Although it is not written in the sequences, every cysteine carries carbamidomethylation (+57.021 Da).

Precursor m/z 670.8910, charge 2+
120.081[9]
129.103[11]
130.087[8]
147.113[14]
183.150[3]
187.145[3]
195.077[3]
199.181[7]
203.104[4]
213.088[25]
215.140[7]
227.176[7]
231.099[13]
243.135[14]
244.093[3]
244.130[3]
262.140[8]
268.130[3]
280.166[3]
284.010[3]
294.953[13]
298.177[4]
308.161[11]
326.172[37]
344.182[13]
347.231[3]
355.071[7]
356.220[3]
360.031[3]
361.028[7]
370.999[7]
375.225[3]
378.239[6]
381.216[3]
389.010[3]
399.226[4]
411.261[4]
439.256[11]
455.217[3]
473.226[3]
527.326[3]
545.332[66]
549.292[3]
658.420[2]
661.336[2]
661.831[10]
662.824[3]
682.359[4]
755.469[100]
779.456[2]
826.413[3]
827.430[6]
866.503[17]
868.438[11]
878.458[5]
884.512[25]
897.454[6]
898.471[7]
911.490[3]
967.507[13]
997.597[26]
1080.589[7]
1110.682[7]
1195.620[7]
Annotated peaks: y1+ +K = 147.113; y3+ +SL = 347.231; y5+ +PT = 545.332; y6+ +I = 658.420; y7+ +P = 755.469; y7++ = 378.239; y8+ +E = 884.512; y9+ +L = 997.597; y10+ +I = 1110.682; b2+ +Q(+0.98)T = 231.099; b3+ +I = 344.182; y1-H2O+ = 129.103; y1-NH3+ = 130.087; y5-H2O+ = 527.326; y8-H2O+ = 866.503; b2-H2O+ = 213.088; b3-H2O+ = 326.172; b4-H2O+ = 439.256; a2+ = 203.104; int TI-CO = 187.145; int IL-CO = 199.181; int TI = 215.140; int IL = 227.176; int LE = 243.135; int ILE = 356.220; int IPTS = 399.226
Putative IDs:
1) Q(+0.98)TILEPIPTSLK (confidence 99%)
PTMs: deamidation on Q1; Elemental formula: C61H105N13O20; Monoisotopic mass: 1339.7599 Da; Explained intensity: 69%; Backbone bonds with an ion: 8 of 11; Protein match: Single-strand DNA endonuclease ASTE1 (ASTE1, Q2TB18); Position in protein: 452-463; Precursor neutral mass: 1339.767 Da; Residues whose order the peaks leave open: Q1-T2, P8-T9, S10-L11

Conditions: Sample source (organism): Homo sapiens. Protein digestion was performed with trypsin. These are HCD spectra.